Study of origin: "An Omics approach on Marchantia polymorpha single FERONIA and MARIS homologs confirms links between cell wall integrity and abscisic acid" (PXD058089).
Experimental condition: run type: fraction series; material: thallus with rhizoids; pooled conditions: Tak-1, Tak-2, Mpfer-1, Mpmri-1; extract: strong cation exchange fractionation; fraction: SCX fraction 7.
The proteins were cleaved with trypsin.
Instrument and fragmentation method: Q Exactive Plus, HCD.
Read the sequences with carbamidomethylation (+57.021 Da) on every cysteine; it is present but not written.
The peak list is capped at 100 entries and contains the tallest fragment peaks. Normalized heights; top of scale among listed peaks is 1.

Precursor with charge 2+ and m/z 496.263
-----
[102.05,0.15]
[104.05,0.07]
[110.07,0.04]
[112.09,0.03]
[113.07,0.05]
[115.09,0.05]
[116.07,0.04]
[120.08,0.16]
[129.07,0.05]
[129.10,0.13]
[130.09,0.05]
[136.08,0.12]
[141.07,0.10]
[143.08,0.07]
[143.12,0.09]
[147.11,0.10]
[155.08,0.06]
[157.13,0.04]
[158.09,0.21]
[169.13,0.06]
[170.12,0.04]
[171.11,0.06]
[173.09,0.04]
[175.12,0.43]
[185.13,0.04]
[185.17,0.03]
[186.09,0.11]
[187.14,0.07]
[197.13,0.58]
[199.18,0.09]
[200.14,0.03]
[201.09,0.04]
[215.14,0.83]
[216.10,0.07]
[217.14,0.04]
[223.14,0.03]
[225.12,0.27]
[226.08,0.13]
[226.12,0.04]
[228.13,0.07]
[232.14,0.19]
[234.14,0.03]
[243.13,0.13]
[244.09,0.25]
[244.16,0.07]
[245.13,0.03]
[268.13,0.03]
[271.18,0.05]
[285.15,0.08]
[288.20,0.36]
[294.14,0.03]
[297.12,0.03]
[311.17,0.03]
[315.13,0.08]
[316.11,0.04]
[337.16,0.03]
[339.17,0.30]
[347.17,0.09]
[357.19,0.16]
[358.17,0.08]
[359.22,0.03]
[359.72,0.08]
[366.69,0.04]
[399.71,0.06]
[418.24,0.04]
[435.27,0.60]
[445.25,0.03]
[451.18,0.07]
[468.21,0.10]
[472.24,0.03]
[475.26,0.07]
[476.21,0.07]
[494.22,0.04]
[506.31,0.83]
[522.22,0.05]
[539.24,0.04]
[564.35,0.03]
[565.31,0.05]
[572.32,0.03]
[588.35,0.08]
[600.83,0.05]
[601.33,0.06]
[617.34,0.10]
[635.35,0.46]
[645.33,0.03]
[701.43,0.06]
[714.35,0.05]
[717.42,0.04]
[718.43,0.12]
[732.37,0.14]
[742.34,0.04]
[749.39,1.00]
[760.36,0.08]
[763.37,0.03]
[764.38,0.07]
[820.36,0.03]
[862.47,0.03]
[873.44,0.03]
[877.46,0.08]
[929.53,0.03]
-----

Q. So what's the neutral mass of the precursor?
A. The neutral mass is 990.511 Da, from (m/z − 1.00728) × 2.

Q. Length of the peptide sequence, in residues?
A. The peptide has 8 residues.

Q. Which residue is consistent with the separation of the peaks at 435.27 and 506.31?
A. The match is alanine (A): gap 71.04, residue mass 71.04.

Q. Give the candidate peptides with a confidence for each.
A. ELNEAFLR (prob. 0.99)

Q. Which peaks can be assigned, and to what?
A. y1 175.12, y2 288.20, y3 435.27, y4 506.31, y5 635.35, y6 749.39, b2 243.13, y1-NH3 158.09, y2-NH3 271.18, y3-NH3 418.24, y5-H2O 617.34, y6-NH3 732.37, y6-NH3++ 366.69, b2-H2O 225.12, b3-H2O 339.17, b4-H2O 468.21, b5-H2O 539.24, a1 102.05, a2 215.14, EA-CO internal 173.09, LN-CO internal 200.14, EA internal 201.09, NE-CO internal 216.10, NE-H2O internal 226.08, LN internal 228.13, NE internal 244.09, NEA-H2O internal 297.12, NEA internal 315.13, imm. R-NH3 112.09, imm. F 120.08

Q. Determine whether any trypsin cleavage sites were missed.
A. None.

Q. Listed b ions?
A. b2.

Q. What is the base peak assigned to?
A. At m/z 749.39 the ion is y6, which denotes the last 6 residues (NEAFLR), charge 1+.

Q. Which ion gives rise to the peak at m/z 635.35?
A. What appears at m/z 635.35 is y5, namely the last 5 residues (EAFLR), charge 1+.